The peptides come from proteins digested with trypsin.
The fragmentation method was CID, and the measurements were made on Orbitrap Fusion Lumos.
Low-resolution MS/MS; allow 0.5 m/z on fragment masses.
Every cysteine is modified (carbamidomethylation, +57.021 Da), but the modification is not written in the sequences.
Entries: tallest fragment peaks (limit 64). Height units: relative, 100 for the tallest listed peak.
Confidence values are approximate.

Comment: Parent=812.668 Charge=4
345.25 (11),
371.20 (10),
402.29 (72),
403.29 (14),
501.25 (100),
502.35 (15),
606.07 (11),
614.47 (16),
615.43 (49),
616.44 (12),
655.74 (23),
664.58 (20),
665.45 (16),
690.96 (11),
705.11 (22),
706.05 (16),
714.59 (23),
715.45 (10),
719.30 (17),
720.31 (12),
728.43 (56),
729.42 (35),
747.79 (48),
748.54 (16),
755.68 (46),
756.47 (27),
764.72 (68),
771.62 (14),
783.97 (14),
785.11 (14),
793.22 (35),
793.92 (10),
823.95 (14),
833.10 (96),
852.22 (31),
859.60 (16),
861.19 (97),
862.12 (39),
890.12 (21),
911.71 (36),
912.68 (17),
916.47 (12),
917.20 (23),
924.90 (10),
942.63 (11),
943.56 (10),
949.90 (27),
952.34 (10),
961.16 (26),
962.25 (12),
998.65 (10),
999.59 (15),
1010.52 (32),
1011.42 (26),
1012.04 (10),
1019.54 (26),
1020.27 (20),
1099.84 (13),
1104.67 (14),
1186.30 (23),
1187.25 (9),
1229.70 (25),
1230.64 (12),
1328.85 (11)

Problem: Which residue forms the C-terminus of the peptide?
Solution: Residue: arginine (R).

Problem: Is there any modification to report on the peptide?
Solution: No, none to report.

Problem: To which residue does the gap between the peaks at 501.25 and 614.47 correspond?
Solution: The residue mass of leucine or isoleucine (L/I) is 113.08, which matches the gap of 113.22.

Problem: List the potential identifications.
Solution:
1. VHFDTVGTLEEVVTGPSHIPDGTMNLVGGLR, probability 99%

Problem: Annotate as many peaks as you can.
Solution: [(345.25, "y3"), (402.29, "y4"), (403.29, "y4 isotope"), (501.25, "y5"), (502.35, "y5 isotope"), (614.47, "y6"), (664.58, "b12 2+"), (728.43, "y7"), (729.42, "y7 isotope"), (764.72, "b14 2+"), (783.97, "y15 2+ or b15-H2O 2+"), (793.22, "b15 2+"), (859.60, "y8"), (861.19, "y17 2+"), (911.71, "y18 2+"), (961.16, "y19 2+"), (999.59, "y10-H2O"), (1186.30, "b23-H2O 2+"), (1229.70, "y12"), (1230.64, "y12 isotope")]

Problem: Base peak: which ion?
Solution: That's y5 at m/z 501.25, in other words the last 5 residues (VGGLR), charge 1+.

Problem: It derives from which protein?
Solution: Inosine 5-monophosphate dehydrogenase (H641_06233, U1F9W0), residues 315 to 345 (not unique: other genes encoding it, 1).

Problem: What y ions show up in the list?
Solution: y3, y4, y5, y6, y7, y8, y12, y17, y18 and y19.